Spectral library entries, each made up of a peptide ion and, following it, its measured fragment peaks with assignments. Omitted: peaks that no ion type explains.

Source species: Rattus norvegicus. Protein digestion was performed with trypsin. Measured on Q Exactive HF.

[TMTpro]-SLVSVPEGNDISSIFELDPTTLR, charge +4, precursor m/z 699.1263
120.081	31 (Imm-F)
175.119	6 (y1)
199.108	5 (PT internal)
227.103	8 (PE internal)
249.123	4 (FE-28 internal)
277.118	8 (FE internal)
305.214	4 (intact tag)
392.246	9 (b1)
398.168	5 (PEGN internal)
505.331	26 (b2)
513.194	29 (PEGND internal)
587.351	100 (y5)
604.399	21 (b3)
626.278	6 (PEGNDI internal)
673.421	59 (b4-18)
691.431	49 (b4)
702.378	17 (y6)
762.505	6 (a5)
772.489	24 (b5-18)
790.499	31 (b5)
815.462	18 (y7)
944.505	16 (y8)
1091.573	28 (y9)
1291.691	6 (y11)
1378.723	15 (y12)
Confidence in the match: 0.99

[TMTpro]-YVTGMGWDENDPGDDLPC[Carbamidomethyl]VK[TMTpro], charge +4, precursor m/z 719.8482
159.092	28 (Imm-W)
230.096	8 (PC[Carbamidomethyl]-28 internal)
244.108	4 (GW internal)
245.077	4 (DE internal)
258.091	14 (PC[Carbamidomethyl] internal)
270.108	10 (DPG internal)
305.215	6 (intact tag)
385.135	39 (DPGD internal)
440.283	6 (a1)
451.320	50 (y1)
468.278	16 (b1)
498.220	7 (PGDDL internal)
550.389	29 (y2)
567.346	17 (b2)
650.383	5 (b3-18)
668.394	14 (b3)
707.405	8 (b4-18)
710.419	27 (y3)
725.416	34 (b4)
807.472	100 (y4)
828.461	8 (a5)
856.456	24 (b5)
913.477	36 (b6)
1071.562	6 (a7)
1099.557	8 (b7)
1214.583	7 (b8)
1304.685	7 (y9)
1554.681	5 (b11-18)
1572.696	8 (b11)
Confidence in the match: 0.99

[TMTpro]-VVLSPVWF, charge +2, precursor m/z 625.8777
120.081	14 (Imm-F)
159.092	100 (Imm-W)
169.133	7 (PV-28 internal)
197.128	5 (PV internal)
305.214	4 (intact tag)
352.166	21 (y2)
376.288	6 (a1)
404.283	28 (b1)
503.351	32 (b2)
616.435	41 (b3)
675.473	5 (a4)
685.457	46 (b4-18)
703.467	82 (b4)
871.593	7 (a6)
899.588	28 (b6)
Confidence in the match: 0.98

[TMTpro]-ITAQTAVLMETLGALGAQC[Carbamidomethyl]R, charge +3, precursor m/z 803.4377
175.119	9 (y1)
305.214	9 (intact tag)
418.299	10 (b1)
534.245	9 (y4)
590.383	14 (b3)
591.267	44 (y5)
704.351	24 (y6)
718.442	25 (b4)
775.388	14 (y7)
801.479	60 (b5-18)
819.489	38 (b5)
832.409	93 (y8)
872.516	91 (b6-18)
890.527	84 (b6)
945.493	22 (y9)
989.595	100 (b7)
1046.541	26 (y10)
1102.680	46 (b8)
1175.585	23 (y11)
1306.624	17 (y12)
1419.709	10 (y13)
Confidence in the match: 0.99

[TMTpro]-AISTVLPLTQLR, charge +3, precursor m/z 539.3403
175.119	6 (y1)
183.149	8 (LP-28 internal)
211.144	4 (LP internal)
230.113	2 (TQ internal)
271.176	2 (y2-17)
305.214	2 (intact tag)
312.192	2 (PLT internal)
348.256	2 (a1)
376.251	14 (b1)
416.261	2 (y3)
440.250	2 (PLTQ internal)
489.335	11 (b2)
517.309	14 (y4)
553.334	2 (PLTQL internal)
558.357	11 (b3-18)
576.367	9 (b3)
630.393	13 (y5)
649.420	3 (a4)
659.404	34 (b4-18)
677.414	35 (b4)
709.435	4 (y6-18)
710.419	5 (y6-17)
727.445	100 (y6)
748.488	5 (a5)
758.473	10 (b5-18)
776.482	20 (b5)
840.529	12 (y7)
889.567	3 (b6)
939.598	2 (y8)
Confidence in the match: 0.99